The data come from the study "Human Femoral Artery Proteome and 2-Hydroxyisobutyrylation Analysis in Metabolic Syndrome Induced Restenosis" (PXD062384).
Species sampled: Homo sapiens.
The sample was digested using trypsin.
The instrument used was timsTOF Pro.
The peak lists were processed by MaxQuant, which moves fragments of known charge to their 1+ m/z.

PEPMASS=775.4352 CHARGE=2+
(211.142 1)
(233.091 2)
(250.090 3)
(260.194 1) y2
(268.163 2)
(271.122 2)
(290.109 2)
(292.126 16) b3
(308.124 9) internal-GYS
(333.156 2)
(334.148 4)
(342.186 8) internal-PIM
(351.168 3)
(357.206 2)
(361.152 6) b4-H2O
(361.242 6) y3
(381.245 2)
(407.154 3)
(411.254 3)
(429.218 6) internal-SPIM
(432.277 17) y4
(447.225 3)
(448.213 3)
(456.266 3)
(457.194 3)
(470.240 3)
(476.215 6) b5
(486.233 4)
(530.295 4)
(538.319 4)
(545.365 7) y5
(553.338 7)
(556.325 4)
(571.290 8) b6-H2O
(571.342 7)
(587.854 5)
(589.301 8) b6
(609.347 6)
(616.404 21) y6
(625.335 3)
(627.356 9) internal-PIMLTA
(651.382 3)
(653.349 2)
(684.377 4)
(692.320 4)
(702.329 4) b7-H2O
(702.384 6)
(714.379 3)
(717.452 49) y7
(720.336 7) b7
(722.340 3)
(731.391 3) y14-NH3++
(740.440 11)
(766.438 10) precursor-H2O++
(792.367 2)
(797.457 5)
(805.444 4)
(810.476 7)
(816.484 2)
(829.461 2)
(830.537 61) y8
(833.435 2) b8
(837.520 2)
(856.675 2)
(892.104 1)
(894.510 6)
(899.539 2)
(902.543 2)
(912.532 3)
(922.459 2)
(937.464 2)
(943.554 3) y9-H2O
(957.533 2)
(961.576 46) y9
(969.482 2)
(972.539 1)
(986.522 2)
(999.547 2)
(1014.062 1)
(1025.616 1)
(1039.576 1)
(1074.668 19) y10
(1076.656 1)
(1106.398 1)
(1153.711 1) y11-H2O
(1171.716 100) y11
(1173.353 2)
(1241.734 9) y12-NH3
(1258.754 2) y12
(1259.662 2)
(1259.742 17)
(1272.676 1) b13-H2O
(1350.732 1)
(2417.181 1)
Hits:
1. AGYSPIMLTALATLK	high
Modified residues: none
Matched intensity: 68%
Cleavages seen: 11 of 14